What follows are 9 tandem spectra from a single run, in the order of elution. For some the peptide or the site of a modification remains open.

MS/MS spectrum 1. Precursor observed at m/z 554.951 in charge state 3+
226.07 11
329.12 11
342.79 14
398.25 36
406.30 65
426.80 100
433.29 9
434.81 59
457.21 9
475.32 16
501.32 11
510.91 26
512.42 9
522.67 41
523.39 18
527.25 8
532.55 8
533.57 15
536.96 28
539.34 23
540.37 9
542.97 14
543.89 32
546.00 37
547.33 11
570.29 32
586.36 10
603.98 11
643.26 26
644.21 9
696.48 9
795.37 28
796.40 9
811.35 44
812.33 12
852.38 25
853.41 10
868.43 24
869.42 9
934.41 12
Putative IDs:
  [+229.1629]-GP[+15.9949]P[+15.9949]GPQGPAGEQGPR: 0.70
  something else: 0.30
Observed mass: 1661.831 Da
Peak identities:
329.12  y3
406.30  y8^2
426.80  b7^2
434.81  y9^2
457.21  y4
475.32  b8^2
510.91  b9^2
539.34  b10^2
547.33  y11^2
570.29  b4
586.36  y5
603.98  b11^2
643.26  y6
644.21  y6 iso1
696.48  b13^2
795.37  b6
796.40  b6 iso1
811.35  y8
812.33  y8 iso1
852.38  b7
853.41  b7 iso1
868.43  y9
869.42  y9 iso1

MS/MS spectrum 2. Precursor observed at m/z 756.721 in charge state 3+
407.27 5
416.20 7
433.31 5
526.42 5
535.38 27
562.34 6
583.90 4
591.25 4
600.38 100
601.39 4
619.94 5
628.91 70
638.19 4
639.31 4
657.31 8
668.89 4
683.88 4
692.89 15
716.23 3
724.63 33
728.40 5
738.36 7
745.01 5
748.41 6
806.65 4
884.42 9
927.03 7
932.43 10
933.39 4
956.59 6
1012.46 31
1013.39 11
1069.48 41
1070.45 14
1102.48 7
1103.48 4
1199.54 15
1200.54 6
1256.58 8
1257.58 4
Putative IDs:
  [+229.1629]-GEPGSVGAQGPP[+15.9949]GPSGEEGK[+229.1629]: 0.70
  something else: 0.30
Observed mass: 2267.141 Da
Peak identities:
433.31  y2
526.42  b10-18^2
535.38  b10^2
562.34  y3
583.90  b11^2
591.25  y10-18^2
600.38  y10^2
628.91  y11^2
639.31  b5-18
657.31  b5
668.89  b13^2
683.88  y12-18^2
692.89  y12^2
738.36  b6-18
748.41  y5
806.65  y15^2
884.42  b8
927.03  y18^2
932.43  y7
933.39  y7 iso1
1012.46  b9
1013.39  b9 iso1
1069.48  b10
1070.45  b10 iso1
1102.48  y9
1103.48  y9 iso1
1199.54  y10
1200.54  y10 iso1
1256.58  y11
1257.58  y11 iso1

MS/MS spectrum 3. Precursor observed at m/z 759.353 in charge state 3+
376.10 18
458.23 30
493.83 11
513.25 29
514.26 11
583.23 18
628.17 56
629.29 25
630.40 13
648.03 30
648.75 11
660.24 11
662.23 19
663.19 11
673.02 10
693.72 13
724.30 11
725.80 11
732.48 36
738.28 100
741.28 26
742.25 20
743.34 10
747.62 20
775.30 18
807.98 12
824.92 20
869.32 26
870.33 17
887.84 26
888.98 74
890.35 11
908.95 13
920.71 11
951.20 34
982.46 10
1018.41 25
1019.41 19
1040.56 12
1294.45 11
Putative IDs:
  [+229.1629]-MEGDLNEM[+15.9949]EIQLN[+0.9840]HSNR: 0.80
  [+229.1629]-MEGDLNEM[+15.9949]EIQLNHSN[+0.9840]R: 0.15
Observed mass: 2275.037 Da
Peak identities (best match):
376.10  y3
513.25  y4
514.26  y4 iso1
583.23  b8^2
628.17  y5
629.29  y5 iso1
648.03  b9^2
662.23  b4
724.30  y6-17
741.28  y6
775.30  b5
807.98  y13^2
824.92  b12^2
869.32  y7
870.33  y7 iso1
951.20  b14^2
982.46  y8
1018.41  b7
1019.41  b7 iso1
1294.45  b9

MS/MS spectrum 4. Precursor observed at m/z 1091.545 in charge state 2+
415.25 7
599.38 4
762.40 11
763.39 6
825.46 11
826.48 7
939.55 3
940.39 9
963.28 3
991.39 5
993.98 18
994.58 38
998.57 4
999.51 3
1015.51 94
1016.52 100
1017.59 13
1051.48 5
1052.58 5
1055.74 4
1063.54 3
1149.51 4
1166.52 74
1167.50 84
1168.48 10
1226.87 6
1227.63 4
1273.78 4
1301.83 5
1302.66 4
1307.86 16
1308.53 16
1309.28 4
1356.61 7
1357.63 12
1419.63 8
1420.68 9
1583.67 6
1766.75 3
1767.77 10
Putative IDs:
  [+229.1629]-GQPSPEPEDPGVPFNTGAR at M+1: 0.85
  something else: 0.15
Modifications: a TMT 6/10/11-plex tag on the N-terminus; Explained intensity: 39%; Protein: Retinal-specific phospholipid-transporting ATPase ABCA4 (Abca4, O35600); Taxon: Mus musculus; Observed mass: 2181.075 Da (M+1 peak); Order not fixed by the main ion series: G1-Q2, P3-S4, P5-E6, P7-E8, P10-V12, P13-R19
Peak identities:
415.25  b2
599.38  b4
762.40  y7
763.39  y7 iso1
825.46  b6
826.48  b6 iso1
998.57  y10-17
999.51  y10-17 iso1
1015.51  y10
1051.48  b8
1149.51  b9-17
1166.52  b9
1356.61  y13
1419.63  b12
1766.75  y17

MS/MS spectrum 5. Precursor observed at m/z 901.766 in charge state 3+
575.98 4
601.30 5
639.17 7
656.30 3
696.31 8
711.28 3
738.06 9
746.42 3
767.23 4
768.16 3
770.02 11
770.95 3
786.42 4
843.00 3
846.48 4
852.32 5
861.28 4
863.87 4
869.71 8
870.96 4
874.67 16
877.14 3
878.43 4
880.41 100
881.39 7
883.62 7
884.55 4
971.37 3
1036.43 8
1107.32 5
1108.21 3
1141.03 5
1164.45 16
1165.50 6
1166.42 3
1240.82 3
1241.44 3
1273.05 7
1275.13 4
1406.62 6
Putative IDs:
  [+229.1629]-EEEEVGFDWSDRNTNM[+15.9949]AAK[+229.1629] at M+1: 0.35
  something else: 0.65
Observed mass: 2702.276 Da (M+1 peak)
Peak identities:
575.98  y8^2
746.42  b4
770.02  y11^2
880.41  y6
881.39  y6 iso1
1164.45  b8
1165.50  b8 iso1

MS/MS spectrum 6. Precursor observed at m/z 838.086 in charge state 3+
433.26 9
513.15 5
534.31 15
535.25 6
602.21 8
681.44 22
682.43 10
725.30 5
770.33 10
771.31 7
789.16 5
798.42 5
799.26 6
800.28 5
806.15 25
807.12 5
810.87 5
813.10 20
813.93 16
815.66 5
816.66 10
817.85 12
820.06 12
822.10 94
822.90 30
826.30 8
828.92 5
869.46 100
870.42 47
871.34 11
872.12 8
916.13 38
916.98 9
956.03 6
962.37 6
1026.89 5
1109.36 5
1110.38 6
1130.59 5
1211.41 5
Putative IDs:
  [+229.1629]-EDQPAVPGETQGDNYFTGK[+229.1629] at M+1: 0.90
Modifications: a TMT 6/10/11-plex tag on the N-terminus and a TMT 6/10/11-plex tag on K19; Explained intensity: 62%; Protein: WD repeat-containing protein 3 (Wdr3, Q8BHB4); Taxon: Mus musculus; Observed mass: 2511.236 Da (M+1 peak); Order not fixed by the main ion series: E1-Q3, P4-A5, P7-Q11, G12-Y15, G18-K19
Peak identities:
433.26  y2
534.31  y3
535.25  y3 iso1
602.21  b3
681.44  y4
682.43  y4 iso1
770.33  b5
813.10  y13-18^2
822.10  y13^2
869.46  b6
870.42  b6 iso1
916.13  b15^2
1130.59  y8

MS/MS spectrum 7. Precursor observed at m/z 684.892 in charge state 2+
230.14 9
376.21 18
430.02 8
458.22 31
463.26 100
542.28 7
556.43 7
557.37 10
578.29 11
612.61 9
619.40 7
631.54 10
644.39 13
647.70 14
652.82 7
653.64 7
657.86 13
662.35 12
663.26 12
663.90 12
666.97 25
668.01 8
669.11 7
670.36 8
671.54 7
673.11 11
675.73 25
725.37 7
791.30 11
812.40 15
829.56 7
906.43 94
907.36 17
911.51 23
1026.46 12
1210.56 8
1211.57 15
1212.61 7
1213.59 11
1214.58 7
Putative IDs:
  [+229.1629]-IDVSFN[+0.9840]SK[+229.1629]: 0.99
Modifications: a TMT 6/10/11-plex tag on the N-terminus, deamidation on N6 and a TMT 6/10/11-plex tag on K8; Explained intensity: 60%; Observed mass: 1367.769 Da; Order not fixed by the main ion series: none
Peak identities:
376.21  y1
458.22  b2
463.26  y2
557.37  b3
578.29  y3
644.39  b4
675.73  p-18^2
725.37  y4
791.30  b5
812.40  y5
906.43  b6
907.36  b6 iso1
911.51  y6
1026.46  y7

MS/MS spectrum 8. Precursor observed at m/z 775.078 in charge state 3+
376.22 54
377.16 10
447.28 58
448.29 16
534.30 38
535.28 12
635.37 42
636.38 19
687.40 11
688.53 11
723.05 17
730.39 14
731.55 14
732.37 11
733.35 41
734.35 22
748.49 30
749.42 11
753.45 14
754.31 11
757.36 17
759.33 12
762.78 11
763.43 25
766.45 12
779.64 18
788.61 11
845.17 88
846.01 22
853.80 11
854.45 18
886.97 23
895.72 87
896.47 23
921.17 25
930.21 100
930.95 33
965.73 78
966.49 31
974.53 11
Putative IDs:
  [+229.1629]-C[+57.0215]LTEPGSGSDAASLLTSAK[+229.1629]: 0.90
Modifications: a TMT 6/10/11-plex tag on the N-terminus, carbamidomethylation on C1 and a TMT 6/10/11-plex tag on K19; Explained intensity: 69%; Protein: Isobutyryl-CoA dehydrogenase, mitochondrial (Acad8, Q9D7B6); Taxon: Mus musculus; Observed mass: 2322.212 Da; Order not fixed by the main ion series: C1-E4, P5-A12, S13-L14
Peak identities:
376.22  y1
377.16  y1 iso1
447.28  y2
448.29  y2 iso1
534.30  y3
535.28  y3 iso1
635.37  y4
636.38  y4 iso1
688.53  b12^2
723.05  b13-18^2
730.39  y5-18
733.35  b4
734.35  b4 iso1
748.49  y5
749.42  y5 iso1
788.61  b14^2
845.17  b15^2
895.72  b16^2
930.21  b17-18^2
965.73  b18-18^2
974.53  b7 or b18^2

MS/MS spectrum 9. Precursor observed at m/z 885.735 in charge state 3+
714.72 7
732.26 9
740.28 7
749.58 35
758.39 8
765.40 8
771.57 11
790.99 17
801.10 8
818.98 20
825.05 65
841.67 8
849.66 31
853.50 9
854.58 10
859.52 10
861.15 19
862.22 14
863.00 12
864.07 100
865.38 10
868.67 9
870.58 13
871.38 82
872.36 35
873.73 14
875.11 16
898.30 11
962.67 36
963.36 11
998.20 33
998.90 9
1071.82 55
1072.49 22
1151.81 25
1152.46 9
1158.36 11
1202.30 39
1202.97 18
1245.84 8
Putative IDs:
  [+229.1629]-DDNPSLPPFERPEAEAM[+15.9949]C[+57.0215]TSF: 0.98
Modifications: a TMT 6/10/11-plex tag on the N-terminus, oxidation on M17 and carbamidomethylation on C18; Explained intensity: 47%; Protein: Albumin (Alb, P07724); Taxon: Mus musculus; Observed mass: 2654.183 Da; Order not fixed by the main ion series: D1-S5, P7-R11, P12-A14
Peak identities:
732.26  y6
749.58  b11^2
758.39  b5
853.50  b13-18^2 or b6-18
861.15  y7
871.38  b6
872.36  b6 iso1
898.30  b14^2
962.67  b15^2
998.20  b16^2
1071.82  b17^2
1151.81  b18^2
1158.36  y10
1202.30  b19^2
1245.84  b20^2

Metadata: organism=Mus musculus. Peptides were generated by digestion with trypsin. Peptides were fragmented with CID and the spectra were recorded on Orbitrap Fusion Lumos. The fragment scans are low resolution (about ±0.5 m/z).